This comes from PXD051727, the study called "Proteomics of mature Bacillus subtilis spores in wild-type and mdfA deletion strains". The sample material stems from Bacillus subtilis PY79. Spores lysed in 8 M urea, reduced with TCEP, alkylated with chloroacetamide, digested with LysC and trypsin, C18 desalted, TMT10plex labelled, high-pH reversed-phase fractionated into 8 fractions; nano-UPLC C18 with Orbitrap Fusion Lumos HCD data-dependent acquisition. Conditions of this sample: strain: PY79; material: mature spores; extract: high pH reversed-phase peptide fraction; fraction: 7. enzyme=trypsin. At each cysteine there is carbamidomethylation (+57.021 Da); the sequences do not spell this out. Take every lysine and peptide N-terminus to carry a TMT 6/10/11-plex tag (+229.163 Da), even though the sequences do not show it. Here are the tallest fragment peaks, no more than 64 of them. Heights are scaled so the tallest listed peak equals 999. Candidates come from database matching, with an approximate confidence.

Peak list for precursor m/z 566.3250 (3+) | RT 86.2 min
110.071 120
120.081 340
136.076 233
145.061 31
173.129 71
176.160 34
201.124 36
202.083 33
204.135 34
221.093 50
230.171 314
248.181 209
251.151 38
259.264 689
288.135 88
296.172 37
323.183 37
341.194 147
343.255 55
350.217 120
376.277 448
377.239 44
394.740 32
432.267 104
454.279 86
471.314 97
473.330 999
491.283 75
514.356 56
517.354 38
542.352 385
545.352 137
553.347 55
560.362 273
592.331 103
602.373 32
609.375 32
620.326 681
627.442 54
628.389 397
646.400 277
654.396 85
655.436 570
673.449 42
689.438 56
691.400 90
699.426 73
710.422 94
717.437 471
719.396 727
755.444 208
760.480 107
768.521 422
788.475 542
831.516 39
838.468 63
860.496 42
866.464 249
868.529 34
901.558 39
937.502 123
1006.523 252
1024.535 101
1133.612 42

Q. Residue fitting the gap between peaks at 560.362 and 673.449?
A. A gap of 113.087 fits leucine or isoleucine (L/I), residue mass 113.084.

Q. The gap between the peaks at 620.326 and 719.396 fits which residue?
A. A residue mass of 99.068, that of valine (V), matches the observed gap of 99.070.

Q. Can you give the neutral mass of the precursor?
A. Computed: 1695.953 Da. Method: (m/z − 1.00728) × 3.

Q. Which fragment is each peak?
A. [(376.277, "y1 +K"), (473.330, "y2 +P"), (560.362, "y3 +S"), (673.449, "y4 +L"), (760.480, "y5 +S"), (831.516, "y6 +A"), (377.239, "b1 +F"), (491.283, "b2 +N"), (620.326, "b3 +E"), (719.396, "b4 +V"), (866.464, "b5 +F"), (937.502, "b6 +A"), (1024.535, "b7 +S"), (542.352, "y3-18"), (655.436, "y4-18"), (1006.523, "b7-18"), (592.331, "a3"), (691.400, "a4"), (838.468, "a5"), (173.129, "int SL-28"), (201.124, "int SL"), (120.081, "imm F"), (230.171, "cleaved tag")]

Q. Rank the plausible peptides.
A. FNEVFASLSPK
Estimated confidence: 99%
Other possibilities: none close

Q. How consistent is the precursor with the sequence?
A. Error in ppm: -4.1 (calculated m/z 566.3273).

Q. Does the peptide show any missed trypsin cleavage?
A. Count: 0.